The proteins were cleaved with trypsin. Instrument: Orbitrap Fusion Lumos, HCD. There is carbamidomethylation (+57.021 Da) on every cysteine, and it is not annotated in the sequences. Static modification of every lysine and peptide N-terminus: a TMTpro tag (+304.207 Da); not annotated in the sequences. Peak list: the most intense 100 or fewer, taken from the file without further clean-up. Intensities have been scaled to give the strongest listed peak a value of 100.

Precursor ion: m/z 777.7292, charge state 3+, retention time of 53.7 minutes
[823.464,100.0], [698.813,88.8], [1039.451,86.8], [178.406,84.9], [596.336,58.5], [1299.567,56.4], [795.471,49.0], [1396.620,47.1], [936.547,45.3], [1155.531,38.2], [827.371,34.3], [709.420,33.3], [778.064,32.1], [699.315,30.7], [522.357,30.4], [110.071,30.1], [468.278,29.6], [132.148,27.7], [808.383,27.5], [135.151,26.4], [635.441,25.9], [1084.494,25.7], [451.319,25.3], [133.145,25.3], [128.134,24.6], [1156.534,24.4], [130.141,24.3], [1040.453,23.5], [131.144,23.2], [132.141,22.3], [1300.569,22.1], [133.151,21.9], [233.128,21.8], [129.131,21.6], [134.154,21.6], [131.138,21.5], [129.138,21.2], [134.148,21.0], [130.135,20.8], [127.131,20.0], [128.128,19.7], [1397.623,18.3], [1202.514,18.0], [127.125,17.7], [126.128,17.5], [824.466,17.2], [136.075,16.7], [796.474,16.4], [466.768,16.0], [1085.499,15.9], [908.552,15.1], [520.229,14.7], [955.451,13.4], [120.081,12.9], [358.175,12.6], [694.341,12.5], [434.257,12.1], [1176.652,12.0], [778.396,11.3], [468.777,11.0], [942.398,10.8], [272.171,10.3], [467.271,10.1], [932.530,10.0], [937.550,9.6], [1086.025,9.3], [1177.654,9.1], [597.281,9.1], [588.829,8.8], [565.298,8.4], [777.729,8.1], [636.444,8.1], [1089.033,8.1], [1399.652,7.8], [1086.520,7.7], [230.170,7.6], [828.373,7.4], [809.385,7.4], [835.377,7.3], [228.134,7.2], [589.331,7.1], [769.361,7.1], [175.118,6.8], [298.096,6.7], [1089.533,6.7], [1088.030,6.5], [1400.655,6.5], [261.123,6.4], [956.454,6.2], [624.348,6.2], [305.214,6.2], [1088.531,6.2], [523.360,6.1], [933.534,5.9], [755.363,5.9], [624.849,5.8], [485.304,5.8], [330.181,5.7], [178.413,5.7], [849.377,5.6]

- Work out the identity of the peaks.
  * 110.071 = imm. H
* 120.081 = imm. F
* 126.128 = reporter
* 127.125 = reporter
* 127.131 = reporter
* 128.128 = reporter
* 128.134 = reporter
* 129.131 = reporter
* 129.138 = reporter
* 130.135 = reporter
* 130.141 = reporter
* 131.138 = reporter
* 131.144 = reporter
* 132.141 = reporter
* 132.148 = reporter
* 133.145 = reporter
* 133.151 = reporter
* 134.148 = reporter
* 134.154 = reporter
* 135.151 = reporter
* 305.214 = tag ion
* 434.257 = b1+
* 451.319 = y1+
* 466.768 = y5++
* 467.271 = y5++ isotope
* 522.357 = y2+
* 523.360 = y2+ isotope
* 565.298 = b2+
* 588.829 = y7++
* 589.331 = y7++ isotope
* 624.348 = y8++
* 624.849 = y8++ isotope
* 635.441 = y3+
* 636.444 = y3+ isotope
* 694.341 = b3+
* 777.729 = precursor+++
* 795.471 = y4+
* 796.474 = y4+ isotope
* 808.383 = b4+
* 809.385 = b4+ isotope
* 932.530 = y5+
* 933.534 = y5+ isotope
* 955.451 = b5+
* 956.454 = b5+ isotope
* 1084.494 = b6+
* 1085.499 = b6+ isotope
* 1155.531 = b7+
* 1156.534 = b7+ isotope
* 1176.652 = y7+
* 1177.654 = y7+ isotope
* 1399.652 = b9+
* 1400.655 = b9+ isotope

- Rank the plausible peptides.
  EMENFEAPFHCLAK (confidence 0.99)